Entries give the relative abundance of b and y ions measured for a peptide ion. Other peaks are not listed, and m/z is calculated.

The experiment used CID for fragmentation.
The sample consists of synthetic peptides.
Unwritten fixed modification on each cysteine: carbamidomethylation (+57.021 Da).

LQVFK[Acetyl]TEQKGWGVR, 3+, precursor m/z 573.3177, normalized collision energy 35
738.902 : 100 [y12++] / 689.367 : 33 [y11++]
242.150 : 12 [b2] / 341.218 : 4 [b3]
615.833 : 4 [y10++] / 802.931 : 4 [y13++]
530.780 : 3 [y9++] / 331.209 : 1 [y3]
517.288 : 1 [y4] / 694.372 : 1 [b11++]

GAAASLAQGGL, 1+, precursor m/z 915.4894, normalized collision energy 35
784.395 : 100 [b10] / 670.352 : 39 [b8]
727.373 : 36 [b9] / 542.293 : 29 [b7]
471.256 : 20 [b6] / 445.241 : 15 [y5]
645.357 : 13 [y7] / 787.431 : 11 [y9]
558.325 : 10 [y6] / 716.394 : 10 [y8]
374.203 : 4 [y4] / 858.468 : 3 [y10]
271.140 : 2 [b4]

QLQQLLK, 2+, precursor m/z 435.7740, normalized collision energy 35
501.340 : 100 [y4] / 147.113 : 67 [y1]
260.197 : 67 [y2] / 373.281 : 50 [y3]
629.398 : 50 [y5] / 315.203 : 33 [y5++]

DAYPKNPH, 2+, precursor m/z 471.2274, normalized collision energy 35
592.320 : 100 [y5] / 378.195 : 46 [y6++]
296.664 : 18 [y5++] / 413.714 : 18 [y7++]
350.135 : 10 [b3] / 253.130 : 5 [y2]
689.325 : 5 [b6] / 156.077 : 4 [y1]
187.071 : 4 [b2] / 495.267 : 4 [y4]
755.383 : 4 [y6] / 786.378 : 3 [b7]
367.172 : 2 [y3] / 575.282 : 2 [b5]

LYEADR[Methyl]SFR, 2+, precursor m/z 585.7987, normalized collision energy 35
290.172 : 100 [y4++] / 383.204 : 45 [y6++]
996.479 : 26 [b8] / 409.219 : 21 [y3]
579.336 : 21 [y4] / 277.155 : 13 [b2]
529.257 : 12 [y8++] / 447.725 : 8 [y7++]
406.197 : 7 [b3] / 175.119 : 6 [y1]
322.187 : 6 [y2] / 849.410 : 5 [b7]
592.261 : 4 [b5] / 762.378 : 4 [b6]
765.400 : 4 [y6] / 347.685 : 3 [y5++]
477.234 : 3 [b4] / 894.443 : 2 [y7]

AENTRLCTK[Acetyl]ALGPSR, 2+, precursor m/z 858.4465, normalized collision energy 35
758.407 : 100 [y13++] / 1144.614 : 37 [y10]
1300.715 : 32 [y11] / 1031.530 : 28 [y9]
1187.584 : 19 [b10] / 1357.689 : 19 [b12]
416.225 : 18 [y4] / 600.346 : 16 [y6]
529.309 : 13 [y5] / 871.500 : 13 [y8]
770.452 : 11 [y7] / 1116.547 : 11 [b9]
572.279 : 10 [b5] / 701.385 : 7 [y12++]
1541.774 : 7 [b14] / 650.838 : 6 [b11++]
822.928 : 4 [y14++] / 845.393 : 4 [b7]
946.441 : 4 [b8] / 359.204 : 3 [y3]
650.861 : 3 [y11++] / 685.363 : 3 [b6]
771.391 : 3 [b14++] / 572.811 : 2 [y10++]
679.348 : 2 [b12++] / 727.875 : 2 [b13++]
423.200 : 1 [b7++] / 516.269 : 1 [y9++]